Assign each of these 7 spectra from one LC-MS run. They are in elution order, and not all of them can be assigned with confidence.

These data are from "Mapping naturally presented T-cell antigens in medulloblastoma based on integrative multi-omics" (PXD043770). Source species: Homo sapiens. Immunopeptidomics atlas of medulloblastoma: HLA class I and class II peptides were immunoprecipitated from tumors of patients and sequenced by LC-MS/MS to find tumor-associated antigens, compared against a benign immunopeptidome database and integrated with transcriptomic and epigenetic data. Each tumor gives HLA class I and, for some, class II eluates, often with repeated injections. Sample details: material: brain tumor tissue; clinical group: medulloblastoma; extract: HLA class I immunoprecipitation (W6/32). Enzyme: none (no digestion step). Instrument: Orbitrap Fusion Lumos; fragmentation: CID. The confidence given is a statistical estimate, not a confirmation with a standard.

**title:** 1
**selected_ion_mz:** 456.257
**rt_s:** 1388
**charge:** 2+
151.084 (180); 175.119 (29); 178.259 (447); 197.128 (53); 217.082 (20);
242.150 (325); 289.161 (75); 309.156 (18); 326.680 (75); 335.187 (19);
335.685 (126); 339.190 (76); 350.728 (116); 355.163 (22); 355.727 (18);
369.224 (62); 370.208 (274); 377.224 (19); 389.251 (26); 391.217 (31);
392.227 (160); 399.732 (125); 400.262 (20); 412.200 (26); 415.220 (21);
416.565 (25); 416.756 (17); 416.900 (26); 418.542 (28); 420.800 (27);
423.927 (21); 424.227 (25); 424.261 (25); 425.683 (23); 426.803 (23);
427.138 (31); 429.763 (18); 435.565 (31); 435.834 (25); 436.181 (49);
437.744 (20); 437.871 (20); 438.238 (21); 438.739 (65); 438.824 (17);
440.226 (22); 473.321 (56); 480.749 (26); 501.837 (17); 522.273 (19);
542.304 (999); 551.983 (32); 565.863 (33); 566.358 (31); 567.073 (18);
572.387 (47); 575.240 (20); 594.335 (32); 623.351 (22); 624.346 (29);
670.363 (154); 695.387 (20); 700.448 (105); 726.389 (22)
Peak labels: y1 = 175.119, y2 = 289.161, y5 = 542.304, y6 = 670.363, y6^2+ = 335.685, y7^2+ = 392.227, b3 = 242.150, b4 = 370.208, b7 = 623.351
Shortlist:
* GAIQPGVNR, 99%
Molecular formula: C38H66N14O12 | Order taken from the database: G1-A2, P5-V7

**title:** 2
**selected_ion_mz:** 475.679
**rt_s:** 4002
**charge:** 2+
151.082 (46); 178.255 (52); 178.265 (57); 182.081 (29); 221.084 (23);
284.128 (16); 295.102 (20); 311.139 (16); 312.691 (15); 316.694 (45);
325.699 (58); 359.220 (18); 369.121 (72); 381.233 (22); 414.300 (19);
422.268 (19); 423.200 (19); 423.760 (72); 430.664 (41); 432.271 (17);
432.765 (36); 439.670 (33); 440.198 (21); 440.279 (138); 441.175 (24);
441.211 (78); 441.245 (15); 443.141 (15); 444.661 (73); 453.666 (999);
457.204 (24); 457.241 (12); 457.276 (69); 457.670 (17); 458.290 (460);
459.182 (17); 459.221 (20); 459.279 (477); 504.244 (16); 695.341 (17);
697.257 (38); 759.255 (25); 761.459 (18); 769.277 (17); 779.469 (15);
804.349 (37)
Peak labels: no assignments
Shortlist: no reliable match

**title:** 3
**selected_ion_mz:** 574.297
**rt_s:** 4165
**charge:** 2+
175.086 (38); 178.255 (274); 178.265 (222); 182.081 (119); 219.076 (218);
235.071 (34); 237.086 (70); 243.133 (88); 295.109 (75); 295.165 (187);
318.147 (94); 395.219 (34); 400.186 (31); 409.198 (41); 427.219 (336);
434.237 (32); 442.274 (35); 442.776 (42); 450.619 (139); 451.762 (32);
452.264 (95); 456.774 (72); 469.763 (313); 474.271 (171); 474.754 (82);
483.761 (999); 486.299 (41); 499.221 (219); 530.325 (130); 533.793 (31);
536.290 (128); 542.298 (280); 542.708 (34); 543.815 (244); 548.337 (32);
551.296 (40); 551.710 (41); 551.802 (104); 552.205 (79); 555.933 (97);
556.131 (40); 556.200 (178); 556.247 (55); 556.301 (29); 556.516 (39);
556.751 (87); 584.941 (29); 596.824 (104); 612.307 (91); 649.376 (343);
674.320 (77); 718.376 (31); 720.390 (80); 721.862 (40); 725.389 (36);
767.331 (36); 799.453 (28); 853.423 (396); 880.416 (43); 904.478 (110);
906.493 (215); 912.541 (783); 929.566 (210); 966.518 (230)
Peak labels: no assignments
Shortlist: none found

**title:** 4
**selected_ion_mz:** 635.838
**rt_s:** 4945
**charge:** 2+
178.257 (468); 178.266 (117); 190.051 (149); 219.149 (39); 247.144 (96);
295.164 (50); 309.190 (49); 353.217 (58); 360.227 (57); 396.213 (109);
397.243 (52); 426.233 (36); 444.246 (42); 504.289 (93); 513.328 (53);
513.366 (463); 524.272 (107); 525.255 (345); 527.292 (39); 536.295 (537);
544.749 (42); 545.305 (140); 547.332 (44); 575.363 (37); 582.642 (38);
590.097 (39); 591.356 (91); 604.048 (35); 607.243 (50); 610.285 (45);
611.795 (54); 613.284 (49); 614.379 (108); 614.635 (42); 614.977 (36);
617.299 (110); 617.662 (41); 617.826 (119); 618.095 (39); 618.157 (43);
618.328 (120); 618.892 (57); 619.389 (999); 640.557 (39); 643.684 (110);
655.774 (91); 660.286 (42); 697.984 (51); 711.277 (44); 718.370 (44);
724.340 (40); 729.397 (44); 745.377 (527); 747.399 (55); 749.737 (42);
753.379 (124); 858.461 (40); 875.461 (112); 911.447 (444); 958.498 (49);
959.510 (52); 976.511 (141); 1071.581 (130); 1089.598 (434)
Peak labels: y2 = 295.164, y3 = 396.213, y5 = 524.272, y8 = 753.379, y10 = 911.447, b2 = 247.144, b3 = 360.227, b8 = 747.399, b10 = 875.461, b11 = 976.511, b12 = 1089.598, b8-H2O = 729.397, b11-H2O = 958.498, b12-H2O = 1071.581, a2 = 219.149
Shortlist:
* VFIGTGATGATLY, 98%
Molecular formula: C59H91N13O18 | Order taken from the database: V1-F2, G4-T5, G6-T8, G9-A10
Further peaks fit a co-eluting peptide: EEPIYIITEY (2+, m/z 635.32): y4 = 525.255, b6 = 745.377, b7 = 858.461, b8 = 959.510

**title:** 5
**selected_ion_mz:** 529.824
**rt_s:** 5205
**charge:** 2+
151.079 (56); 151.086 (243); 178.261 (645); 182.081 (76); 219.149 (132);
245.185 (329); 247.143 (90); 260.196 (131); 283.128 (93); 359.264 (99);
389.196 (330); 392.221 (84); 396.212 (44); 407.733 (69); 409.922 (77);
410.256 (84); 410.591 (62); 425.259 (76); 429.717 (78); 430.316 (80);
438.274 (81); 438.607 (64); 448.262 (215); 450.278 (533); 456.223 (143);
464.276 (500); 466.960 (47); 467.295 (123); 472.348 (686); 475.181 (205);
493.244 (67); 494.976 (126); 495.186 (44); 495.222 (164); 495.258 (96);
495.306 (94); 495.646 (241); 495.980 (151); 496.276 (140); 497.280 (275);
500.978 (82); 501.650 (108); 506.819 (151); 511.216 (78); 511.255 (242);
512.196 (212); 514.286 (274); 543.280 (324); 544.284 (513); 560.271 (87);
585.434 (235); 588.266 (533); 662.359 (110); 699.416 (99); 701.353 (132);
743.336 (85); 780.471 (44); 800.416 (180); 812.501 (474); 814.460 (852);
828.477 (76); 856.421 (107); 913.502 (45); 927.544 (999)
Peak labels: y2 = 245.185, y6 = 699.416, y7 = 812.501, b2 = 247.143, b7 = 814.460, b7^2+ = 407.733, b8 = 927.544, b8^2+ = 464.276, a2 = 219.149
Shortlist:
* FVLGHFILL, 70%

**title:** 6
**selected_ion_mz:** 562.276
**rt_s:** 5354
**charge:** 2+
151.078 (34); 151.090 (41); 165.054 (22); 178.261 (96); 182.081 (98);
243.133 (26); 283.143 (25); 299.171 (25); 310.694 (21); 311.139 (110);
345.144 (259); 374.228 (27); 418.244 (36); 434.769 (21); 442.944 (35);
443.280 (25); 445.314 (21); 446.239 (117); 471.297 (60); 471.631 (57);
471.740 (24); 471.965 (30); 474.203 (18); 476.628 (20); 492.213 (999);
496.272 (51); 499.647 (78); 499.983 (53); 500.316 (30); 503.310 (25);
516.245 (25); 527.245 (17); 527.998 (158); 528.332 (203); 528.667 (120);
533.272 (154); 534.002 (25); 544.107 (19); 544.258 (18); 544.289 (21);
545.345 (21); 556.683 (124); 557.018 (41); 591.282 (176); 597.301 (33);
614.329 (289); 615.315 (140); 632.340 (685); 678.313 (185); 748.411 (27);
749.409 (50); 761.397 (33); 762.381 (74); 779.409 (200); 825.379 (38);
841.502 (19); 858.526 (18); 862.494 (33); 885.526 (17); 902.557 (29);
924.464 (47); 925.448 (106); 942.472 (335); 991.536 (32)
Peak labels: y1 = 182.081, y2 = 345.144, y3 = 492.213, y4 = 591.282, y5 = 678.313, y6 = 825.379, b3 = 299.171, b4 = 446.239, b5 = 533.272, b6 = 632.340, b7 = 779.409, b8 = 942.472, y3-H2O = 474.203, b5-NH3 = 516.245, b6-H2O = 614.329, b6-NH3 = 615.315, b7-H2O = 761.397, b7-NH3 = 762.381, b8-H2O = 924.464, b8-NH3 = 925.448, a4 = 418.244, int. FY-CO = 283.143, int. FY = 311.139
Shortlist:
* ALNFSVFYY, 99%
Molecular formula: C57H74N10O14 | Order taken from the database: A1-N3

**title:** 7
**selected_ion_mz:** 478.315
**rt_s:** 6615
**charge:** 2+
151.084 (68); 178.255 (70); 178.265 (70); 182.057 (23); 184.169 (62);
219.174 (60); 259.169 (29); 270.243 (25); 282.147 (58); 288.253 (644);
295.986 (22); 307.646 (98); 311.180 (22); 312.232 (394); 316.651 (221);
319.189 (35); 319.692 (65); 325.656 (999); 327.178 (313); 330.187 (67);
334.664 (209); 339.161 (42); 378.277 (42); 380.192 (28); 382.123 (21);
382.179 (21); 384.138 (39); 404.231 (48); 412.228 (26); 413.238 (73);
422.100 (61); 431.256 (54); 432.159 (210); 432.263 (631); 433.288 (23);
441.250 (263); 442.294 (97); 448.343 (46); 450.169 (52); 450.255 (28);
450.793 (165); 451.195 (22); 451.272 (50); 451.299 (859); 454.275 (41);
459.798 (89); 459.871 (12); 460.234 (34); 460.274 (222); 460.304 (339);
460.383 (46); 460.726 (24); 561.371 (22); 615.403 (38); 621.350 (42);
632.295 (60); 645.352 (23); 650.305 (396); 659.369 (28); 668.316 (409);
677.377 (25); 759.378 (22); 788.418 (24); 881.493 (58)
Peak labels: no assignments
Shortlist: no reliable match